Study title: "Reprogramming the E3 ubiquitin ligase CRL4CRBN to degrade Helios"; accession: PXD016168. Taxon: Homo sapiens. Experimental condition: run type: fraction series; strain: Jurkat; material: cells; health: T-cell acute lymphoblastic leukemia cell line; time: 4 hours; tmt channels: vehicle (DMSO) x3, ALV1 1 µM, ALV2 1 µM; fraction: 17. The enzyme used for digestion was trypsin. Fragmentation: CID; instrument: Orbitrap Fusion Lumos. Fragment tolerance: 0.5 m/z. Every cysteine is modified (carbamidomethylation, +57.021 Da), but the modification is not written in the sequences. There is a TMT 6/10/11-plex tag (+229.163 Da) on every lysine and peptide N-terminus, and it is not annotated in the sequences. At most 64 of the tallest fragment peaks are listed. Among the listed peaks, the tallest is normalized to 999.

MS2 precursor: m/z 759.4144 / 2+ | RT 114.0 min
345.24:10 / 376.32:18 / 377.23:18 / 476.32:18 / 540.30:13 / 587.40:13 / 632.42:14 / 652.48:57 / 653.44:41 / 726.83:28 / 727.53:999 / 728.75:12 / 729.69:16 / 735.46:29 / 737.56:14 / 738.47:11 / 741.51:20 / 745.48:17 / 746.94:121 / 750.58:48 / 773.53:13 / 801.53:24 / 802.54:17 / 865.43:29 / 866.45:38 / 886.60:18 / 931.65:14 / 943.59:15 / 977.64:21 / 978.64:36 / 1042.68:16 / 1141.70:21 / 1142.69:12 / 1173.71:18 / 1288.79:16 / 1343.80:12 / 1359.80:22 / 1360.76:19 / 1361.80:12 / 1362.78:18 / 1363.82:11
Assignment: DNQWLGVTLSR [probable, 95%]
Elemental formula: C64[13C]4H109N18[15N]O20
Error: -3.8 ppm
Intensity explained: 55%
Protein match: Integrin alpha-4 (ITGA4, P13612)
Residues: 123-133
Protein's organism: Homo sapiens
Identified fragments: 727.53: y7-H2O, 750.58: precursor-H2O++